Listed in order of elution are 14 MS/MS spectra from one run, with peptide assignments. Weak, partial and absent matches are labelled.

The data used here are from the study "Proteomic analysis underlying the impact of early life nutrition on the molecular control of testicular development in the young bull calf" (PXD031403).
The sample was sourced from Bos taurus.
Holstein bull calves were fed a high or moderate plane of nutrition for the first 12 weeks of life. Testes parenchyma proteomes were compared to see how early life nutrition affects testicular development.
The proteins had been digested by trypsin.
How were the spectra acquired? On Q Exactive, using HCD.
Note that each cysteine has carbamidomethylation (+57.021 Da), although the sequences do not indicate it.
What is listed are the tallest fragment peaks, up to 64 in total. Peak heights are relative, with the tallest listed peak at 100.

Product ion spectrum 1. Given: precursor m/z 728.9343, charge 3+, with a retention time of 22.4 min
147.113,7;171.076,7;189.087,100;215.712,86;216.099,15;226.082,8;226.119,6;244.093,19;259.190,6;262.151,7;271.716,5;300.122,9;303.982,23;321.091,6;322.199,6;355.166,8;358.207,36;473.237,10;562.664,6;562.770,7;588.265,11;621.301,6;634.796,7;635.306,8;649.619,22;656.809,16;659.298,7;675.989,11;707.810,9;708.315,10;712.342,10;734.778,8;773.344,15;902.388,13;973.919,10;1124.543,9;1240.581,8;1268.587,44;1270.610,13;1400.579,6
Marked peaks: none
Suggested sequence: no peptide assigned

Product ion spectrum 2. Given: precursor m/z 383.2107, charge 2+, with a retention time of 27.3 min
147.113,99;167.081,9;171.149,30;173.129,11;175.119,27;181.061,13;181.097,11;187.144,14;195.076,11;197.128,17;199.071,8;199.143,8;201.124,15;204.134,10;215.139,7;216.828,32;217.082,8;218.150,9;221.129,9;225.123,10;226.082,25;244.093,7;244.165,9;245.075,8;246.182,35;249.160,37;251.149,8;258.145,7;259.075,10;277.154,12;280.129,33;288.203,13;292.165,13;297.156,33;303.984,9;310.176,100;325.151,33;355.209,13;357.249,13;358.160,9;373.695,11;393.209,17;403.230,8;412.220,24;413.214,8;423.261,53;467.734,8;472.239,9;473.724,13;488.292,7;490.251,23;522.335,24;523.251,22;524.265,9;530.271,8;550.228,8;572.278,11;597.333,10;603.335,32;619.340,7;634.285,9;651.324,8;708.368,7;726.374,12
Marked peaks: none
Suggested sequence: none found

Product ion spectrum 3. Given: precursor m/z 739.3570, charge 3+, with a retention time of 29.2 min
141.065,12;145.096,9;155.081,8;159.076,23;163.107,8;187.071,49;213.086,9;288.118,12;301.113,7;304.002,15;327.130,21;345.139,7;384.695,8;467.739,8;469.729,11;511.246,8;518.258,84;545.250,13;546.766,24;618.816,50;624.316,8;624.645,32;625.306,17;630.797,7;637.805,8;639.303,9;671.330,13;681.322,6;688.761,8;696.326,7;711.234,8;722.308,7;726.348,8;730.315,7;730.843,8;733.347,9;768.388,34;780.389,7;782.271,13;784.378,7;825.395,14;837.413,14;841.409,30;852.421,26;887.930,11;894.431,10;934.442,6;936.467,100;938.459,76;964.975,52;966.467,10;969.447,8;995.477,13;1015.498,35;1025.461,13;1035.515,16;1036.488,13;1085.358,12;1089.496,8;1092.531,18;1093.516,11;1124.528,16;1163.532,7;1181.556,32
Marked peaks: none
Suggested sequence: no reliable match

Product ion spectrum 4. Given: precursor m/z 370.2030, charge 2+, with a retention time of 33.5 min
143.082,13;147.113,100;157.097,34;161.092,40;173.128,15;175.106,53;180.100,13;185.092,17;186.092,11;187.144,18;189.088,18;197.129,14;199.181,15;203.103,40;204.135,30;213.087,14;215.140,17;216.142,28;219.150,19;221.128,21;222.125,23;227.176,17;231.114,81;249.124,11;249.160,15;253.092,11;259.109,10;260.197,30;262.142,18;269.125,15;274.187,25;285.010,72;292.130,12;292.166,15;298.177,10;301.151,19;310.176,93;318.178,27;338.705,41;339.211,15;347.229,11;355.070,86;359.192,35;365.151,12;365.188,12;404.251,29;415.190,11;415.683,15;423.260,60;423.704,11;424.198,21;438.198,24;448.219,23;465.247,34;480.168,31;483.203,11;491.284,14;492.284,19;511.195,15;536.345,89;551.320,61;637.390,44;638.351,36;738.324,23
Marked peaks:
147.113  y1 +K
260.197  y2 +L
347.229  y3 +S
404.251  y4 +G
551.320  y5 +F
638.351  y6 +S
189.088  b2 +TS
161.092  a2
Suggested sequence: TSFGSLK
Certainty: strong, 95%
Formula: C33H54N8O11
Species: Bos taurus

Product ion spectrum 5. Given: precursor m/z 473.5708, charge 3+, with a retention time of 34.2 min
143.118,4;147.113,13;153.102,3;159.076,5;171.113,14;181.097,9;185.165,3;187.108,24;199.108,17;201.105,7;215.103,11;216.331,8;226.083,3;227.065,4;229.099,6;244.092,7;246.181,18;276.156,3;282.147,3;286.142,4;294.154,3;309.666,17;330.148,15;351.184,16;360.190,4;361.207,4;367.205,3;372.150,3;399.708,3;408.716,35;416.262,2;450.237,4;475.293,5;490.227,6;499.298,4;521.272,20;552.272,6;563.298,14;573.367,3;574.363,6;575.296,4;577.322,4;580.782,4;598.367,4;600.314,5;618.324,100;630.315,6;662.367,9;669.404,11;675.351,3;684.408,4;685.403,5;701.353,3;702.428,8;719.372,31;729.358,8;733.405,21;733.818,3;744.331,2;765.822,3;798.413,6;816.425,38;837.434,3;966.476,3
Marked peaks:
147.113  y1 +K
276.156  y2 +E
837.434  y7
966.476  y8 +E
552.272  y9^2 +H
580.782  y10^2 +G
630.315  y11^2 +V
159.076  b2 +SA
744.331  b7
Suggested sequence: SAVGHEYVAEVEK at M+1
Certainty: strong, 90%
Formula: C62H96N16O22
Likely co-fragmented peptide: MPTPPNYK [z=2] - b2 229.099, b3 330.148, y4 521.272, y5 618.324, y6 719.372, y7 816.425

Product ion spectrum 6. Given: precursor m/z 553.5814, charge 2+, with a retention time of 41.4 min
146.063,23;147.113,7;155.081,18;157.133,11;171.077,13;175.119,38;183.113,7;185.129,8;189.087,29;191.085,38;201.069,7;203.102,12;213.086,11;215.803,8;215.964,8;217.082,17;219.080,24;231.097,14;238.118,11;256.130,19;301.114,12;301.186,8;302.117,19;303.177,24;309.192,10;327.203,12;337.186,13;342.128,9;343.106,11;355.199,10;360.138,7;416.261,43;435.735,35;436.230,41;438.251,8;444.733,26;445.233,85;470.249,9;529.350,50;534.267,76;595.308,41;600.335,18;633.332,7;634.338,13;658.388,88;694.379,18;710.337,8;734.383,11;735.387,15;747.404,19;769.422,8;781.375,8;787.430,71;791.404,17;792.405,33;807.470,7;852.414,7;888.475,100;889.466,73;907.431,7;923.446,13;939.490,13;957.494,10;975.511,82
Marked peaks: none
Suggested sequence: no peptide assigned
Some peaks fit a peptide that may have been co-isolated: MSTEEIIQR [z=2] - y1 175.119, b2 219.080, y2 303.177, y3 416.261, y5 658.388, y6 787.430, y7 888.475, y8 975.511

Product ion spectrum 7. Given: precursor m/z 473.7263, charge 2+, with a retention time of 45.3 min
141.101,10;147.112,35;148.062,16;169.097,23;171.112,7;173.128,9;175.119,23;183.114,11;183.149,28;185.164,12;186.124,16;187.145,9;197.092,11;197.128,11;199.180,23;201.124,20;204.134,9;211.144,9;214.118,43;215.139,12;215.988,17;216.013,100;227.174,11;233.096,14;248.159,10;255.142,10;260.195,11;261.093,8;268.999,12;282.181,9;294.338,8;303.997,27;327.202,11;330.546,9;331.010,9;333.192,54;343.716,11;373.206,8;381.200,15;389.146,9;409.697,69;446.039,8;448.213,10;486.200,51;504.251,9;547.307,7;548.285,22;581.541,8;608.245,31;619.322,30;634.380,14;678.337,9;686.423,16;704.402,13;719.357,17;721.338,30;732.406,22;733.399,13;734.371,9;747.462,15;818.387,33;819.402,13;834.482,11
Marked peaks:
147.112  y1 +K
333.192  y2 +W
448.213  y3 +D
608.245  y4 +C
721.338  y5 +L
818.387  y6 +P
409.697  y6^2
282.181  internal APL
389.146  internal LCD
486.200  internal PLCD
Suggested sequence: GAPLCDWK
Certainty: strong, 95%
Formula: C42H63N11O12S
Species: Bos taurus
Likely co-fragmented peptide: VNLAMNVGK [z=2] - y2 204.134, b2 214.118, b3 327.202, y5 548.285, y6 619.322, y7 732.406

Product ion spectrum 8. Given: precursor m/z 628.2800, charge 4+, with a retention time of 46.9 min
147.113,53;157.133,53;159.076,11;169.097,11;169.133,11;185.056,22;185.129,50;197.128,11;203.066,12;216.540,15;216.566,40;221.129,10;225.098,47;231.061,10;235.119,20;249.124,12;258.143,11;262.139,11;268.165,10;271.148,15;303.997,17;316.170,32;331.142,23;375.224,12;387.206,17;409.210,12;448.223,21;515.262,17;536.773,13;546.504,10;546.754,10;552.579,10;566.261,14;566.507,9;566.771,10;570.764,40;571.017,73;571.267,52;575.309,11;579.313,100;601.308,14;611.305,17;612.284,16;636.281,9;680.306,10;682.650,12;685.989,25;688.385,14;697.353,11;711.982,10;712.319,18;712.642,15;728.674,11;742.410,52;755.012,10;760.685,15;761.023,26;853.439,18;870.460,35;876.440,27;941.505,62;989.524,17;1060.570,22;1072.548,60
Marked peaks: none
Suggested sequence: no reliable match
Some peaks fit a peptide that may have been co-isolated: AIMAQLPQEQK [z=2] - y1 147.113, b2 185.129, b3 316.170, b4 387.206, b5 515.262, y6 742.410, y8 941.505, y9 1072.548

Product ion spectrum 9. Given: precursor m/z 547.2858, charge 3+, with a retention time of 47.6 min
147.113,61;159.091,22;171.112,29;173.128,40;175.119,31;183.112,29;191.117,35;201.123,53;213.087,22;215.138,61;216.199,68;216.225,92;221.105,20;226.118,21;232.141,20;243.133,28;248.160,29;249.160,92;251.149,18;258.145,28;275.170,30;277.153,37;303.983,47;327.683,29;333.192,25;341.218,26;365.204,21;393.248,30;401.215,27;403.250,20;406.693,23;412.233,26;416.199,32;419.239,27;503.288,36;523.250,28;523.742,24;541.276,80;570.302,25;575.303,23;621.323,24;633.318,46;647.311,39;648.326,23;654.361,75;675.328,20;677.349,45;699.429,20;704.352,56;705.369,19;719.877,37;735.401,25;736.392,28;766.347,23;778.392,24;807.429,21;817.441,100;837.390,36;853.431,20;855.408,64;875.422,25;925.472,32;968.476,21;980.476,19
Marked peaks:
147.113  y1 +K
275.170  y2 +Q
412.233  y3 +H
541.276  y4 +E
654.361  y5 +I
327.683  y5^2
575.303  y10^2
705.369  y12^2 +FL
258.145  y2-NH3
213.087  b2-H2O
855.408  b8-H2O
968.476  b9-H2O
Suggested sequence: ETFLHSSALIEHQK
Certainty: strong, 90%
Formula: C73H114N20O23
Species: Bos taurus

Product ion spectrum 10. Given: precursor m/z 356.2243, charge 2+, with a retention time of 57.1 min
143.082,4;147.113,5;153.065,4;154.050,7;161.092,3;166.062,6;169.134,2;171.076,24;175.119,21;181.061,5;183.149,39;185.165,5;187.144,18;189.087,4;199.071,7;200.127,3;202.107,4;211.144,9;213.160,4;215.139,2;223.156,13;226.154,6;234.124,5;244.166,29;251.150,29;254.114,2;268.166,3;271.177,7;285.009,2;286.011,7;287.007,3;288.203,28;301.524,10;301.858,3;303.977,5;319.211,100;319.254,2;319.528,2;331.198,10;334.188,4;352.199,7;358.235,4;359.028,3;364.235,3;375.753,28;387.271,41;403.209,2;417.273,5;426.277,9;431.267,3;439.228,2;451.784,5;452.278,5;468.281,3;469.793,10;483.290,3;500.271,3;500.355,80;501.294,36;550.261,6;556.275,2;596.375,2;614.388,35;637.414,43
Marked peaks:
147.113  y1 +K
244.166  y2 +P
614.388  y6
211.144  b2 +PL
468.281  b5 +SAV
226.154  y2-H2O
483.290  y5-H2O
596.375  y6-H2O
183.149  a2
268.166  internal AVP
Suggested sequence: PLSAVPK
Certainty: very weak, 20%
Alternatives: LPVGTPK - very weak, 10%

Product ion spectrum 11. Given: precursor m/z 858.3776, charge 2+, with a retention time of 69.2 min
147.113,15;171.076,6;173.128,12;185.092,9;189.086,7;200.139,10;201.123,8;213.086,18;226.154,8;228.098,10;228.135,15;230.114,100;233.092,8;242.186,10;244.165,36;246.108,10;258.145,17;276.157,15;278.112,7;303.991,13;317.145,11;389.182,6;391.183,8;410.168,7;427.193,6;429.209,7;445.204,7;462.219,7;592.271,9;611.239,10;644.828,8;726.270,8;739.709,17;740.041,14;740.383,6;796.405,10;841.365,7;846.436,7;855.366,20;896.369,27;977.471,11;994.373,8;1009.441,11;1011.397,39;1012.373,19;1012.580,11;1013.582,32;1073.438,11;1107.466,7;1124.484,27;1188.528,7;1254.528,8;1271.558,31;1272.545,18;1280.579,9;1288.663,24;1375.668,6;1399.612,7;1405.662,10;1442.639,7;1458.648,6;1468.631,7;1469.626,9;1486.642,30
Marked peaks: none
Suggested sequence: unassigned

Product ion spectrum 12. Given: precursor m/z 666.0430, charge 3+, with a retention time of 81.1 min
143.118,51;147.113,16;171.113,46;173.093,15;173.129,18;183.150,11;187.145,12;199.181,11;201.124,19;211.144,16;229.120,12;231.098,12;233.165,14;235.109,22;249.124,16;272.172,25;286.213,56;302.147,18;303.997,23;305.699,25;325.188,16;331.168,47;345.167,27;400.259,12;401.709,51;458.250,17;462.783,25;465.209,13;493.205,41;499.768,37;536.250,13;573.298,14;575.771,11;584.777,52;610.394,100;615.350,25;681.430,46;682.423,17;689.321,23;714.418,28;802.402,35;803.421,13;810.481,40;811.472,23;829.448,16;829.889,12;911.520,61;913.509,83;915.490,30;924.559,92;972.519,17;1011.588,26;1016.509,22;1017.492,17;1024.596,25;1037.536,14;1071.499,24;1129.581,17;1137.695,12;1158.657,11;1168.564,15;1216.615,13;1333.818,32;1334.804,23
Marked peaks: none
Suggested sequence: no confident match

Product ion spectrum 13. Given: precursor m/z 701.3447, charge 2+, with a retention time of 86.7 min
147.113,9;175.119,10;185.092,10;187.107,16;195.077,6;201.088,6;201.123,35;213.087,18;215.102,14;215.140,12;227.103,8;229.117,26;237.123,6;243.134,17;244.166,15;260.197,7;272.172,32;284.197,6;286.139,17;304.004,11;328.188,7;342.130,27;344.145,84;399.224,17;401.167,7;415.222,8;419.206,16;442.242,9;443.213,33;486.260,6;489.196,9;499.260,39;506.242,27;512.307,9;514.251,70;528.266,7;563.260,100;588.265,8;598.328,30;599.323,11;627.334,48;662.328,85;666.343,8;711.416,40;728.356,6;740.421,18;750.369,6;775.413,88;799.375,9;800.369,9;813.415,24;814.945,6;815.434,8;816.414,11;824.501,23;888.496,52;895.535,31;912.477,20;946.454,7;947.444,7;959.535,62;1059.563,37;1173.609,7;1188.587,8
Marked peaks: none
Suggested sequence: unassigned

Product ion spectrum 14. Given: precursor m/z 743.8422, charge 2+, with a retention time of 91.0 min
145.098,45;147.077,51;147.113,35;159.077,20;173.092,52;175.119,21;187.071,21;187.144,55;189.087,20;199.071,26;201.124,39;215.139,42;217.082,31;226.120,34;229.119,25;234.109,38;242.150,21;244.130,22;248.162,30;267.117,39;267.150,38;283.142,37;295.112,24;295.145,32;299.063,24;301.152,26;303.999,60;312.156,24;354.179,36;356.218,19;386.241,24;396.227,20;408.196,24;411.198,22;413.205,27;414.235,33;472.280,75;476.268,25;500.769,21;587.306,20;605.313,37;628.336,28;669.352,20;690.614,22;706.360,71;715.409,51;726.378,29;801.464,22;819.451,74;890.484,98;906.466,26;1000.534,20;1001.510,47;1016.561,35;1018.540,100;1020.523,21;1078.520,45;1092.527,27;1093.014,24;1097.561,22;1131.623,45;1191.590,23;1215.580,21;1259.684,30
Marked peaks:
147.077  y1 +Q
234.109  y2 +S
229.119  b2 +ID
217.082  y2-NH3
201.124  a2
Suggested sequence: IDFDSVSSIMASSQ
Certainty: weak, 40%